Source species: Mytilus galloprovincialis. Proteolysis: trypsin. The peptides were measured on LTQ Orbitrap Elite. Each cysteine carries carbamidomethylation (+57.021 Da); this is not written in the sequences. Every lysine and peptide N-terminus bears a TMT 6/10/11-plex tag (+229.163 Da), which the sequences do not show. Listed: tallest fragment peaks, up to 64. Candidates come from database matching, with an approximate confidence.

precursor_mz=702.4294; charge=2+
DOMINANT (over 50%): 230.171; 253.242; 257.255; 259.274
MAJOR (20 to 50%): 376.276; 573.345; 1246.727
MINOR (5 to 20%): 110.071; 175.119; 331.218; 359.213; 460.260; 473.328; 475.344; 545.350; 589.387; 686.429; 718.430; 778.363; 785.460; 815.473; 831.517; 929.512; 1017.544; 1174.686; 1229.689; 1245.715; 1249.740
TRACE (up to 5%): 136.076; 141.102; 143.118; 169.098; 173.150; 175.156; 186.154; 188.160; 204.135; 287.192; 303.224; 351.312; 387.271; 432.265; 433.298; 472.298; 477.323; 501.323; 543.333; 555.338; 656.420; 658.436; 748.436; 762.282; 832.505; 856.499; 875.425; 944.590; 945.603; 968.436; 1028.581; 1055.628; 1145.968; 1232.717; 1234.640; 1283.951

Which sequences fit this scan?
TELIENVK, probability 99%

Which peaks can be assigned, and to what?
* 230.171 = intact tag
* 303.224 = a1
* 331.218 = b1
* 376.276 = y1
* 432.265 = a2
* 460.260 = b2
* 475.344 = y2
* 545.350 = a3
* 555.338 = b3-H2O
* 573.345 = b3
* 589.387 = y3
* 658.436 = a4
* 686.429 = b4
* 718.430 = y4
* 815.473 = b5
* 831.517 = y5
* 929.512 = b6
* 944.590 = y6
* 1028.581 = b7
* 1055.628 = y7-H2O

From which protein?
Dynein heavy chain, axonemal (MGAL_10B002493, A0A8B6FN07), residues 689 to 696 (other genes whose proteins hold it: 1).

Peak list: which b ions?
b1, b2, b3, b4, b5, b6 and b7.

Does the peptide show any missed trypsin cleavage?
No missed cleavages.